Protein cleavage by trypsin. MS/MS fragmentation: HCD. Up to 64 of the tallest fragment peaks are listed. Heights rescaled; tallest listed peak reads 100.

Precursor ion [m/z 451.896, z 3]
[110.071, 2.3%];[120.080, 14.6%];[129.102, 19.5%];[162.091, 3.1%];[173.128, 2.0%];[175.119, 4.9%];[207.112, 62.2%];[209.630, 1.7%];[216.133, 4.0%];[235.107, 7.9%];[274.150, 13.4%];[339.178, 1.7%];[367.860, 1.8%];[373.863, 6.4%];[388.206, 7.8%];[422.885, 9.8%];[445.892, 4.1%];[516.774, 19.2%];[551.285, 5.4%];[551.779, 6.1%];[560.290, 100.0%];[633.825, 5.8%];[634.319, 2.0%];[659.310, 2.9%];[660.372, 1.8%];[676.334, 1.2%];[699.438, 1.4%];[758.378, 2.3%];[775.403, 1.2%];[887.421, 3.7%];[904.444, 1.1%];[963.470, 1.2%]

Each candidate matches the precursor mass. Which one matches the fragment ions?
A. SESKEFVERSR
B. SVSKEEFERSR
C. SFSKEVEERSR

C; SFSKEVEERSR. The b and y ions that match come to 4 for A, 4 for B and 11 for C.

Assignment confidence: 99%
Peak assignments:
| m/z | ion |
|---|---|
| 560.290 | y9^2 |
| 207.112 | a2 |
| 516.774 | y8^2 |
| 120.080 | Imm-F |
| 274.150 | y4^2 |
| 422.885 | y10^3 |
| 235.107 | b2 |
| 388.206 | y6^2 |
| 373.863 | y9^3 |
| 551.779 | y9-NH3^2 |
| 633.825 | y10^2 |
| 551.285 | y9-H2O^2 |
| 175.119 | y1 |
| 445.892 | prec-H2O^3 |
| 216.133 | int SK |
| 887.421 | y7-NH3 |
| 659.310 | y5-NH3 |
| 758.378 | y6-NH3 |
| 209.630 | y3^2 |
| 676.334 | y5 |
| 775.403 | y6 |
| 904.444 | y7 |